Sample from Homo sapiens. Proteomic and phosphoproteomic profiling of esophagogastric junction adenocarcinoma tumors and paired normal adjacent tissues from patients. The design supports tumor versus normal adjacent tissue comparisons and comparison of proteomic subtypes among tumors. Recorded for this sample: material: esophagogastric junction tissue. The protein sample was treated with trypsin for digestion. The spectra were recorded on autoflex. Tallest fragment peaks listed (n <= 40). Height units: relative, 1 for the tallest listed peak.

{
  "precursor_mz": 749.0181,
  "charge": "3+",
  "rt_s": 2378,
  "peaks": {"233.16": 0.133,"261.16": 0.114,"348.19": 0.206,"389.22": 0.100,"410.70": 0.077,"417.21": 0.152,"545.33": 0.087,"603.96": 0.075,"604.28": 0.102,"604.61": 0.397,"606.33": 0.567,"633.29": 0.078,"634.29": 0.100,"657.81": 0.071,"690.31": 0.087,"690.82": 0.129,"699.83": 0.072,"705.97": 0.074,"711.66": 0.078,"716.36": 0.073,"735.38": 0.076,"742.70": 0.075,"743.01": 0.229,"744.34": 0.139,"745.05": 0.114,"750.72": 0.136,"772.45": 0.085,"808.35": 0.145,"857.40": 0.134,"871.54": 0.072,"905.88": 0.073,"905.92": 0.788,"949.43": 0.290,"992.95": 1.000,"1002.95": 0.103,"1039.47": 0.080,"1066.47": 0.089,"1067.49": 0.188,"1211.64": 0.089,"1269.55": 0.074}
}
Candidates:
* IFSSPVGC[+57.0215]KPEQQMMYAGSK - probable
Mods: carbamidomethylation on C8
Formula: C97H153N25O30S3
Precursor mass error: -2.3 ppm
Share of listed intensity explained: 51%
Bond coverage: 6 of 19
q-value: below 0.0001
Cleavage: one end was not made by the enzyme
Residues the ladder does not order: V6-K9, P10-K20
Matched peaks: 233.16 = a(2), 261.16 = b(2), 348.19 = b(3), 417.21 = b(4)-H2O, 633.29 = y(17) 3+, 690.82 = y(12)-NH3 2+, 743.01 = precursor-H2O 3+, 857.40 = y(15) 2+, 905.92 = y(16) 2+, 949.43 = y(17) 2+, 992.95 = y(18) 2+, 1066.47 = y(19) 2+, 1269.55 = y(11)